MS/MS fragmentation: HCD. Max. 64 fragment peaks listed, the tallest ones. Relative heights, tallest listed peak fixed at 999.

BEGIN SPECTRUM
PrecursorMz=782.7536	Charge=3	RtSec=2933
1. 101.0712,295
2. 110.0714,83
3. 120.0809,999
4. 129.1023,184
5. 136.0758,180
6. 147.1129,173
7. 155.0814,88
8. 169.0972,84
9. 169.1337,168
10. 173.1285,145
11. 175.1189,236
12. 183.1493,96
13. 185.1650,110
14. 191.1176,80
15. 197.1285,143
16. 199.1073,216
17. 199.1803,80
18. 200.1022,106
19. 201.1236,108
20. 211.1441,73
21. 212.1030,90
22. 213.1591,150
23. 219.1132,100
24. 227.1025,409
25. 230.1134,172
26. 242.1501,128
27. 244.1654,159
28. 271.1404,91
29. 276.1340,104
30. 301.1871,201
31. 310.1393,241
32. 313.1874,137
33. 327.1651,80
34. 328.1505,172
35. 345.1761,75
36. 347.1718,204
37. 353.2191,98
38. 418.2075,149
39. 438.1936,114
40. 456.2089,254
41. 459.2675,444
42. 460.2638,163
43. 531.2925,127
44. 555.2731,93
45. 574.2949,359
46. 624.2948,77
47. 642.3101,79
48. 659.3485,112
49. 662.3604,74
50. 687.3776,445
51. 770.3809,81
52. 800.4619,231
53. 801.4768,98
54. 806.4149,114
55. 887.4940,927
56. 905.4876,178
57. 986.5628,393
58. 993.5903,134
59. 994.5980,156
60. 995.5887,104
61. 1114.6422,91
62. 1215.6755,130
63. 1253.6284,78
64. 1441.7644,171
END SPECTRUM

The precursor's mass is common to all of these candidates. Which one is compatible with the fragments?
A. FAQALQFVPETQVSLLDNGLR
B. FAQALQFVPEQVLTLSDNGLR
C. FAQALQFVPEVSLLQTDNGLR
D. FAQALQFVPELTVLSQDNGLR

A = FAQALQFVPETQVSLLDNGLR.

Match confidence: very strong
Fragment assignments: imm(Q) = 101.07 | imm(F) = 120.08 | int VP-CO = 169.13 | int SL-CO = 173.13 | y1 = 175.12 | a2 = 191.12 | int VP = 197.13 | int PE-CO = 199.11 | int AQ = 200.10 | int SL = 201.12 | int TQ-H2O = 212.10 | b2 = 219.11 | int PE = 227.10 | int TQ = 230.11 | int LQ = 242.15 | int AQA = 271.14 | int QF = 276.13 | int PET-H2O = 310.14 | int QAL = 313.19 | int PET = 328.15 | b3 = 347.17 | b4 = 418.21 | int PETQ = 456.21 | y4 = 459.27 | b5 = 531.29 | int PETQV = 555.27 | y5 = 574.29 | int PETQVS = 642.31 | b6 = 659.35 | y6 = 687.38 | y7 = 800.46 | b7 = 806.41 | y8 = 887.49 | b8 = 905.49 | y9 = 986.56 | y11 = 1215.68 | y13 = 1441.76